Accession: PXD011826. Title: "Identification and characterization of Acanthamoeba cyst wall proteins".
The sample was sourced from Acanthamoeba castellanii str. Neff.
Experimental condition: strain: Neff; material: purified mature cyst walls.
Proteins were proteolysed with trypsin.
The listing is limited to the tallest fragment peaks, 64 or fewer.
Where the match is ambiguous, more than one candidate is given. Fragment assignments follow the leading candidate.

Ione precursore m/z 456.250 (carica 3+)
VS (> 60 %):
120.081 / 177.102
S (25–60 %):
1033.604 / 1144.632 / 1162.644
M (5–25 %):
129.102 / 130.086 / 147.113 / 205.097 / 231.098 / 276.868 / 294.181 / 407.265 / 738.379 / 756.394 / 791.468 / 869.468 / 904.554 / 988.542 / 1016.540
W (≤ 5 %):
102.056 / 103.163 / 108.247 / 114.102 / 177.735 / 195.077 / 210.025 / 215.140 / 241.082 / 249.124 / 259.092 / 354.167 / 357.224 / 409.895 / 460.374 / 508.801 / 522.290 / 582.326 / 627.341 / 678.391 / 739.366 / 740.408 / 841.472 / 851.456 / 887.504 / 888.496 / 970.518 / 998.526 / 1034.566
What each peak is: E immonium (102.06), F immonium (120.08), y1-H2O (129.10), y1-NH3 (130.09), y1 (147.11), a2 (177.10), b2 (205.10), EE-CO internal (231.10), EE-H2O internal (241.08), EE internal (259.09), y2 (294.18), y3 (407.27), y4 (522.29), y5 (678.39), y6 (791.47), y7 (904.55), y8 (1033.60), y9-H2O (1144.63), y9 (1162.64)
Assignment: GFEEIIRDIFK, 0.99
Modified residues: none
Bonds covered: 9 of 10
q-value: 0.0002
Protein: RNA helicase (ACA1_054340, L8H7J0)
Location: 197-207
Taxon: Acanthamoeba castellanii
Neutral mass: 1365.728 Da